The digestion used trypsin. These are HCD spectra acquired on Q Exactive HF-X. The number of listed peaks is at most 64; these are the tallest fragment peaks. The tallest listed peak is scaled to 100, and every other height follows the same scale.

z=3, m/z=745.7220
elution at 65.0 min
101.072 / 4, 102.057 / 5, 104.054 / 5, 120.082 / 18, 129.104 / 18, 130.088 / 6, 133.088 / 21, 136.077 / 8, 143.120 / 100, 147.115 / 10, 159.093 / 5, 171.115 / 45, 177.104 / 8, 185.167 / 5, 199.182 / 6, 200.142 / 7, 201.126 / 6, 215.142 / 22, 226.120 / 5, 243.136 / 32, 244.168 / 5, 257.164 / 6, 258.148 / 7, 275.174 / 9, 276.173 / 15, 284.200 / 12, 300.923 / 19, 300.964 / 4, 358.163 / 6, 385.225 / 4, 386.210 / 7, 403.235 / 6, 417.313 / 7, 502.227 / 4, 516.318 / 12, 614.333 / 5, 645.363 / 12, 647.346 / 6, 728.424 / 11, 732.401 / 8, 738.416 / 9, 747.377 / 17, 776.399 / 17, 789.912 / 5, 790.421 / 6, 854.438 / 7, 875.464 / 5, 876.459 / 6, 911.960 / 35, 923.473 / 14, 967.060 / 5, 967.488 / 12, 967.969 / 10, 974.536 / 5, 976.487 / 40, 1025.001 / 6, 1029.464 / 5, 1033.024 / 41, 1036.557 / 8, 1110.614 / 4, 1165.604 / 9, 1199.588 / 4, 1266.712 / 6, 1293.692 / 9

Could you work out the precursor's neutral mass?
Mass (neutral) 2234.144 Da, computed as (m/z − 1.00728) × 3.

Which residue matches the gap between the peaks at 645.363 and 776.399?
A gap of 131.036 fits methionine (M), residue mass 131.040.

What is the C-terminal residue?
K (lysine).

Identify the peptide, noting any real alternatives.
GILEDEDGIKELFMELQQK, high

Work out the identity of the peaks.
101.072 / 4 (immonium Q), 102.057 / 5 (immonium E), 104.054 / 5 (immonium M), 120.082 / 18 (immonium F), 129.104 / 18 (y1-18), 130.088 / 6 (y1-17), 133.088 / 21 (unassigned), 136.077 / 8 (unassigned), 143.120 / 100 (a2), 147.115 / 10 (y1), 159.093 / 5 (unassigned), 171.115 / 45 (b2), 177.104 / 8 (unassigned), 185.167 / 5 (unassigned), 199.182 / 6 (unassigned), 200.142 / 7 (unassigned), 201.126 / 6 (unassigned), 215.142 / 22 (int LE-28), 226.120 / 5 (unassigned), 243.136 / 32 (int LE), 244.168 / 5 (unassigned), 257.164 / 6 (y2-18), 258.148 / 7 (y2-17), 275.174 / 9 (y2), 276.173 / 15 (unassigned), 284.200 / 12 (b3), 300.923 / 19 (unassigned), 300.964 / 4 (unassigned), 358.163 / 6 (int LED), 385.225 / 4 (y3-18), 386.210 / 7 (y3-17), 403.235 / 6 (y3), 417.313 / 7 (unassigned), 502.227 / 4 (unassigned), 516.318 / 12 (y4), 614.333 / 5 (unassigned), 645.363 / 12 (y5), 647.346 / 6 (y10^2), 728.424 / 11 (unassigned), 732.401 / 8 (y12^2), 738.416 / 9 (unassigned), 747.377 / 17 (unassigned), 776.399 / 17 (y6), 789.912 / 5 (y13^2), 790.421 / 6 (unassigned), 854.438 / 7 (y14^2), 875.464 / 5 (unassigned), 876.459 / 6 (unassigned), 911.960 / 35 (y15^2), 923.473 / 14 (y7), 967.060 / 5 (unassigned), 967.488 / 12 (y16-18^2), 967.969 / 10 (y16-17^2), 974.536 / 5 (unassigned), 976.487 / 40 (y16^2), 1025.001 / 6 (unassigned), 1029.464 / 5 (unassigned), 1033.024 / 41 (y17^2), 1036.557 / 8 (y8), 1110.614 / 4 (unassigned), 1165.604 / 9 (y9), 1199.588 / 4 (b11), 1266.712 / 6 (unassigned), 1293.692 / 9 (y10)

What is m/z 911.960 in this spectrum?
m/z: 911.960 | Ion: y15^2 | Description: the last 15 residues (DEDGIKELFMELQQK), charge 2+